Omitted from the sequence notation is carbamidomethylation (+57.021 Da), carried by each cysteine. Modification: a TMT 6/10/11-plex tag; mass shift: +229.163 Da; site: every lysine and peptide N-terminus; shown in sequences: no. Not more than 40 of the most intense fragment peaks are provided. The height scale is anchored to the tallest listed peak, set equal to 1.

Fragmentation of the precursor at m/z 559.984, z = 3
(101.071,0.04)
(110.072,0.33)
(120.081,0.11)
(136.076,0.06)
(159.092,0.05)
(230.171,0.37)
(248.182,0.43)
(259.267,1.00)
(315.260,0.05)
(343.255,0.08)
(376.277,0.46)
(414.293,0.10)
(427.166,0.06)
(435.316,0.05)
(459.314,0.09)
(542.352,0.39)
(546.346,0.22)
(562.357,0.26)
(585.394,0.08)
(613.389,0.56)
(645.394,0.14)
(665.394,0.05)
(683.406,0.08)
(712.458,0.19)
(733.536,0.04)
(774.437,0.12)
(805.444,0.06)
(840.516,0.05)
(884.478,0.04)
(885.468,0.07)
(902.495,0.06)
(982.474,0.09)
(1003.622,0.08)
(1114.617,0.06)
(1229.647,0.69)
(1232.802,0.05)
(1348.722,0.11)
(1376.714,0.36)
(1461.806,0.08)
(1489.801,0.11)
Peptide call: IAQAVQEM(ox)WK
Probability correct: 75%
Other candidates: LAQAVQEM(ox)WK - 25%
The I/L forms fit the peaks equally well.
Measured neutral mass: 1676.930 Da
Identified fragments for the first candidate:
101.071 imm. Q
159.092 imm. W
230.171 cleaved tag
315.260 a1
343.255 b1
376.277 y1
414.293 b2
542.352 b3
562.357 y2
585.394 a4
613.389 b4
645.394 y3-CH4SO
712.458 b5
774.437 y4-CH4SO
840.516 b6
902.495 y5-CH4SO

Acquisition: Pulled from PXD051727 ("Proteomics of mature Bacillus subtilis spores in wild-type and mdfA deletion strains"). Species: Bacillus subtilis PY79. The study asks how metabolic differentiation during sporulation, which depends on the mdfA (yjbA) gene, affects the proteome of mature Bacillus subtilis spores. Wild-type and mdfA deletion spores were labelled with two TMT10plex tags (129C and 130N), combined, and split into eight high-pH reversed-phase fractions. Recorded for this sample: strain: PY79; material: mature spores; extract: high pH reversed-phase peptide fraction; fraction: 6. Protein cleavage by trypsin. Data acquired on Orbitrap Fusion.